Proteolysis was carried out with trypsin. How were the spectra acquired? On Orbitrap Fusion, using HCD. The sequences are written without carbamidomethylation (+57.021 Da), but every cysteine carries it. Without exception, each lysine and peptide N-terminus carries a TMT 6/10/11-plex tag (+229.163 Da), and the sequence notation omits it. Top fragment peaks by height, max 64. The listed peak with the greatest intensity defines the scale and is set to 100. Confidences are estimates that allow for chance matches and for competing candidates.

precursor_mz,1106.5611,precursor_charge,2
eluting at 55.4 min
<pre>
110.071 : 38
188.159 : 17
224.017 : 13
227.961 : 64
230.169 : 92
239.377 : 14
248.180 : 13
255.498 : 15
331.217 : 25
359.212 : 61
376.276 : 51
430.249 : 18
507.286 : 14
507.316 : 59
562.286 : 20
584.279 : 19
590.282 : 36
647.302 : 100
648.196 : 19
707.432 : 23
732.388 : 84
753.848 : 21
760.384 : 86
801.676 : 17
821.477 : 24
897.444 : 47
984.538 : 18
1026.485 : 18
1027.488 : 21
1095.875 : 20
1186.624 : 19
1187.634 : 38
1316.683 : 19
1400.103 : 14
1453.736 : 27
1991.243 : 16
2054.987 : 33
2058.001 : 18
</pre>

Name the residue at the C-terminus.
Lysine, symbol K.

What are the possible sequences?
EACGIHETTYNSIMK, confident, 99%

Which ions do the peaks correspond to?
- 647.30: b4
- 230.17: whole tag
- 760.38: b5
- 732.39: a5
- 359.21: b1
- 507.32: y2
- 376.28: y1
- 897.44: b6
- 110.07: imm H
- 590.28: b3
- 331.22: a1
- 821.48: y5
- 707.43: y4
- 1027.49: b7 isotope
- 562.29: a3
- 1186.62: y8
- 430.25: b2
- 1026.49: b7
- 984.54: y6

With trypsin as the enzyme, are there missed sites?
Count: 0.